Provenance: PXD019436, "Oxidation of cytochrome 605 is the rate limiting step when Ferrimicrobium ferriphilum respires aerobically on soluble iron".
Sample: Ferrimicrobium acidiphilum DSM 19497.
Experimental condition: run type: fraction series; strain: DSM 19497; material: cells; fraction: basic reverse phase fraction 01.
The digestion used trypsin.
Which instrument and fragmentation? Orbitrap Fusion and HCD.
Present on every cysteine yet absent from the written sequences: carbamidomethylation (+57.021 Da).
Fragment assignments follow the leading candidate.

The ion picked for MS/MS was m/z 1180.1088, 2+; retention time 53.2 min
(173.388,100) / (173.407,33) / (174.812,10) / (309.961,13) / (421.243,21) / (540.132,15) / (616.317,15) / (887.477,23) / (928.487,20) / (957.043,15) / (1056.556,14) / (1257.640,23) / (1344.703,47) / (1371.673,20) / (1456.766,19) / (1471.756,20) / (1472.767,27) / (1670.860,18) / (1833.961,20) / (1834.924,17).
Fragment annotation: 616.317 is y8; 928.487 is y11; 1056.556 is y13; 1257.640 is y15; 1471.756 is y17; 1670.860 is y19; 1472.767 is y17+i
Peptide matches:
- QGNLLYQATLNSGAAQLGAAGAGGR	0.90
Modifications: none
Precursor error: -0.4 ppm
Cleavages seen: 6 of 24
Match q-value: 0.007
Neutral mass: 2358.203 Da
Order taken from the database: Q1-Y6, Q7-A8, T9-L10, N11-S12, G13-A14, A15-L17, G18-R25